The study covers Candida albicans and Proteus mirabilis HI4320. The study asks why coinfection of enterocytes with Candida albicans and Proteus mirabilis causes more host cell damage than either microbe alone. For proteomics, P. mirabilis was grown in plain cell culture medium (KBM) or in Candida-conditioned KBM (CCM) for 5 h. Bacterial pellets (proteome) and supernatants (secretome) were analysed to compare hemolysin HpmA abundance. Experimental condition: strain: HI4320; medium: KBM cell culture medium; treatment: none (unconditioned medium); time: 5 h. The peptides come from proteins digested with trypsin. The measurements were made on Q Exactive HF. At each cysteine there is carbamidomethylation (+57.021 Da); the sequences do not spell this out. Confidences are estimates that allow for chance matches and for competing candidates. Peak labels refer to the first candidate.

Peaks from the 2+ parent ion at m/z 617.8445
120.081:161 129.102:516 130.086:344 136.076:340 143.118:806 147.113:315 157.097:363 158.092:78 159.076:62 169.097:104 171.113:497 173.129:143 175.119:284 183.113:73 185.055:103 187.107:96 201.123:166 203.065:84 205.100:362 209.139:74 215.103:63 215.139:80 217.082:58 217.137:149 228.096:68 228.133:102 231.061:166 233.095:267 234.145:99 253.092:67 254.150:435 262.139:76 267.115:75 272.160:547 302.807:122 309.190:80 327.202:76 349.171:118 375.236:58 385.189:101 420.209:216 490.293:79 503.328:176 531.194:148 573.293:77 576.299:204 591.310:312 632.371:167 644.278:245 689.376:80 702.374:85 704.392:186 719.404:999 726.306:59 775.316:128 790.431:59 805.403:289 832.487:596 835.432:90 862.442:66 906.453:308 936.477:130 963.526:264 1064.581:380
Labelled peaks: y1 +K at 147.113, y4 +SLR at 503.328, y5 +E at 632.371, y6 +S at 719.404, y7 +I at 832.487, y8 +M at 963.526, y9 +T at 1064.581, b2 +AV at 171.113, b3 +T at 272.160, y1-H2O at 129.102, y1-NH3 at 130.086, y6-NH3 at 702.374, b3-H2O at 254.150, b4-H2O at 385.189, a2 at 143.118, int VT-CO at 173.129, int VT-H2O at 183.113, int VT at 201.123, int TM-CO at 205.100, int SE at 217.082, int TM at 233.095
Sequence: AVTMISESLRK
Estimated confidence: near certain
Other possibilities: none
Monoisotopic mass: 1233.6751 Da; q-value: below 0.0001; Precursor neutral mass: 1233.674 Da; Residues whose order the peaks leave open: A1-V2, S8-R10
Probably mixed in: VDNDTLGVASDK/2 at m/z 617.30, with b2 at 215.103, y2 at 262.139, y3 at 349.171, y4 at 420.209, y6 at 576.299, y8 at 790.431